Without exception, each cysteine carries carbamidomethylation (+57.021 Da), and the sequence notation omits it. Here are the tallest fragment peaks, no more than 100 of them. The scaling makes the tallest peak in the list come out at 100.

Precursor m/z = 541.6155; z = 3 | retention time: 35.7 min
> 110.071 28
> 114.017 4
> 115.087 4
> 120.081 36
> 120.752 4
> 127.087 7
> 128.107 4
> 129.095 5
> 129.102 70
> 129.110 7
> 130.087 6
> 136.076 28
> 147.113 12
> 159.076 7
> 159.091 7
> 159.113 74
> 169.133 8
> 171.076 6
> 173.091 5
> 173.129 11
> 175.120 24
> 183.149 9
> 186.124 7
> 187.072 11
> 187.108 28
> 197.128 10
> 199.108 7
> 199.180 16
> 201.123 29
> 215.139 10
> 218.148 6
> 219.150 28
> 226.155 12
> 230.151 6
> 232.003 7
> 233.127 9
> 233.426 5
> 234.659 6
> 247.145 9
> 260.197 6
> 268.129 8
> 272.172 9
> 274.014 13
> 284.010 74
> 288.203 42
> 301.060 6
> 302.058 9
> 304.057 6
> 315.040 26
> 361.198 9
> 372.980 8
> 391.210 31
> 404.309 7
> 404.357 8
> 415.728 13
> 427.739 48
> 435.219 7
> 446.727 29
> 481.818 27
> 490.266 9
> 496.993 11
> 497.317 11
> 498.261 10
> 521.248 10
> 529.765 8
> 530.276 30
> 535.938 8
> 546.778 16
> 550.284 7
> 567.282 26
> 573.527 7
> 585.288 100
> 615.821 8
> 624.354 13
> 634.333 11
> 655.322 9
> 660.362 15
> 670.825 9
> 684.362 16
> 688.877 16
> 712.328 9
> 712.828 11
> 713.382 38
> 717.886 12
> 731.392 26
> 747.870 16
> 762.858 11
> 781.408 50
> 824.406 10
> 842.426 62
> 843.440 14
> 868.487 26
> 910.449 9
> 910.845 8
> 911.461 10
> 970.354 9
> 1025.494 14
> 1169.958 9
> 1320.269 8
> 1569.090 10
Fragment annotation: 110.07 [immonium H] | 159.09 [immonium W] | 175.12 [y1] | 199.11 [b4-NH3++] | 226.16 [b2] | 361.20 [y2] | 391.21 [y6++] | 446.73 [y7-H2O++] | 498.26 [y3] | 535.94 [precursor-NH3+++] | 567.28 [y4-H2O] | 585.29 [y4] | 684.36 [y5] | 713.38 [b7] | 747.87 [y13++] | 781.41 [y6] | 824.41 [b8-H2O] | 842.43 [b8] | 910.45 [y7] | 1025.49 [y8]
Likeliest peptide: KPTSALDEPVSHWR - 0.99
PTMs: none | Elemental formula: C72H111N21O22 | Calculated mass: 1621.8213 Da | Precursor error: +2.1 ppm | Share of listed intensity explained: 30% | Backbone bonds with an ion: 10 of 13 | Protein match: Lipid scramblase CLPTM1L (CLPTM1L, Q96KA5) | Location: 158-171 | Protein's organism: Homo sapiens | Neutral mass: 1621.825 Da

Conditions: Organism of origin: Homo sapiens. Digestion was done with trypsin. Fragmentation was carried out by HCD.